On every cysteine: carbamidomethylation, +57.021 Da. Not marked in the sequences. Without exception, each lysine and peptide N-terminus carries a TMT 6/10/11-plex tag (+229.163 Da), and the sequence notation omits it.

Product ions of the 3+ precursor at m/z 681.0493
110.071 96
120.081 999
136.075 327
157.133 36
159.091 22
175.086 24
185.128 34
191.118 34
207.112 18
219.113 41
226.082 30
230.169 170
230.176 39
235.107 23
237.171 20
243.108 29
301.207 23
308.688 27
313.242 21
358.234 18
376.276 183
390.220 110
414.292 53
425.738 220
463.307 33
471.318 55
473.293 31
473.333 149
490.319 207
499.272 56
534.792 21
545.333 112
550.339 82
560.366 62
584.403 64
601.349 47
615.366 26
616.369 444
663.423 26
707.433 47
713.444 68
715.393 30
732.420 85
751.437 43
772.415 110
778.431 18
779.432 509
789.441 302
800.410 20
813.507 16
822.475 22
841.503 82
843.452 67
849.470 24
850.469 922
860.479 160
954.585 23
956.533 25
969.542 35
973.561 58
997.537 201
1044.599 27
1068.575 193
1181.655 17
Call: ALMAYAFALAGNQNK [99%]
Modifications: only the fixed ones; Chemical formula: C87[13C]8H151N21[15N]2O24S; Precursor mass error: +1.4 ppm; Taxon: Mus musculus; Stretches of unproven order: N12-Q13
Identified fragments:
- 120.081: Imm-F
- 136.075: Imm-Y
- 157.133: int AL-CO
- 185.128: int AL
- 191.118: int AF-CO
- 207.112: int AY-CO
- 219.113: int AF
- 230.169: whole tag
- 235.107: int AY
- 243.108: int NQ
- 301.207: b1
- 376.276: y1
- 414.292: b2
- 473.293: y2-NH3
- 490.319: y2
- 545.333: b3
- 601.349: y3-NH3
- 616.369: b4
- 715.393: y4-NH3
- 732.420: y4
- 751.437: a5
- 772.415: y5-NH3
- 779.432: b5
- 789.441: y5
- 822.475: a6
- 843.452: y6-NH3
- 850.469: b6
- 860.479: y6
- 956.533: y7-NH3
- 969.542: a7
- 973.561: y7
- 997.537: b7
- 1044.599: y8
- 1068.575: b8
- 1181.655: b9

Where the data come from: The sample originates from Mus musculus. Sample conditions: strain: C57BL/6N; sex: male and female mixed in TMT set. Proteolytic enzyme: trypsin. The mass spectrometer used was Orbitrap Exploris 240, with HCD as the fragmentation method.